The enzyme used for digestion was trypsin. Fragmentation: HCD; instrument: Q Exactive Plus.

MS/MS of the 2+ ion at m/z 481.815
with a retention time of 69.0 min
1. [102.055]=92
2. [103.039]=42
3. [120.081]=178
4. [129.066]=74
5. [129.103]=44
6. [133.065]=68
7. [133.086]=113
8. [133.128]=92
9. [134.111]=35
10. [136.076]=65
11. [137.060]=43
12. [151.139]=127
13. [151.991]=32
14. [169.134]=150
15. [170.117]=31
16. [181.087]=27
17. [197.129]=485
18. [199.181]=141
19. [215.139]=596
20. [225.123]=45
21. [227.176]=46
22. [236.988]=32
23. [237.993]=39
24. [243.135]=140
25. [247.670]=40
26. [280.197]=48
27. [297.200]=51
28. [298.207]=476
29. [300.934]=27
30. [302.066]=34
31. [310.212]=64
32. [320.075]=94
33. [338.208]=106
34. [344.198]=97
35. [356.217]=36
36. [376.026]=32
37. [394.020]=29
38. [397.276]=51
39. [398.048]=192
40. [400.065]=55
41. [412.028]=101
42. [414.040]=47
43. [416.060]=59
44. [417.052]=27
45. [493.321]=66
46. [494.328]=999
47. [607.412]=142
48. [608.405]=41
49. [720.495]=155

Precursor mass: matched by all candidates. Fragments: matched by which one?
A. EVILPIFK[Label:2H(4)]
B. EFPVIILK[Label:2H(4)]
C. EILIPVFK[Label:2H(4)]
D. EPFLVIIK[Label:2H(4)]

EILIPVFK[Label:2H(4)], choice C. Matched b and y ions: 2 for A, 1 for B, 9 for C and 1 for D.

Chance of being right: 99%
What each peak is: a1 (102.06) | F immonium (120.08) | y1-H2O (133.13) | y1-NH3 (134.11) | y1 (151.14) | int(PV-CO) (169.13) | int(PV) (197.13) | int(IL-CO) (199.18) | a2 (215.14) | b2-H2O (225.12) | int(IL) (227.18) | b2 (243.14) | y4++ (247.67) | y2-H2O (280.20) | y2 (298.21) | int(IPV) (310.21) | b3-H2O (338.21) | int(PVF) (344.20) | b3 (356.22) | y3 (397.28) | y4 (494.33) | y5 (607.41) | y6 (720.50)